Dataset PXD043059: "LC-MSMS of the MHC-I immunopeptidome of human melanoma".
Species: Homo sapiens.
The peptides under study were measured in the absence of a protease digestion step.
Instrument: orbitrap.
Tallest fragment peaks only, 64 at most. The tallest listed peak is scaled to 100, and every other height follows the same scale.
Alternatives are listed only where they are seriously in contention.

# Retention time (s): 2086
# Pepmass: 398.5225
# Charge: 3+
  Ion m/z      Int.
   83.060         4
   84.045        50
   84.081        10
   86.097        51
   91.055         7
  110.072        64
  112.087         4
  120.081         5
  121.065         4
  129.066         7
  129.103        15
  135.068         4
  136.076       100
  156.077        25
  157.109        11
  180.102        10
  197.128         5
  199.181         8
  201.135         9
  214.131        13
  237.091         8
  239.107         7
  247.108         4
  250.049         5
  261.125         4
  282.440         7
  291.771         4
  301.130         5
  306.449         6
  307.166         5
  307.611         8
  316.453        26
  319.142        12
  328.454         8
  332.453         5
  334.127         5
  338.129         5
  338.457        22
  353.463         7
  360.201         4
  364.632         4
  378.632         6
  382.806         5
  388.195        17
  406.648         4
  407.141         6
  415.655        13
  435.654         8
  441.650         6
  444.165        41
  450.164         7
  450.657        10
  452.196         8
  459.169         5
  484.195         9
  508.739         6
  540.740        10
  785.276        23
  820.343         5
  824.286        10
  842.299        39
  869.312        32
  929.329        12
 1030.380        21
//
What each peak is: 156.077 [y1]; 319.142 [y2]; 820.343 [y6]; 484.195 [y7 2+]; 540.740 [y8 2+]; 301.130 [y2-H2O]; 452.196 [y7-CH4SO 2+]; 508.739 [y8-CH4SO 2+]; 199.181 [a2]; 84.045 [imm E-H2O]; 84.081 [imm K-NH3]; 86.097 [imm L/I]; 110.072 [imm H]; 136.076 [imm Y]
Peptide call: LLM(+15.99)EKEDYH [99%]
Modifications: oxidation on M3
Molecular formula: C52H80N12O18S
Calculated monoisotopic mass: 1192.5434 Da
Explained intensity: 42%
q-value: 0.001
Protein match: Tyrosinase (TYR, P14679)
Location: 514-522
Species: Homo sapiens
Observed mass: 1192.546 Da
Stretches of unproven order: E4-D7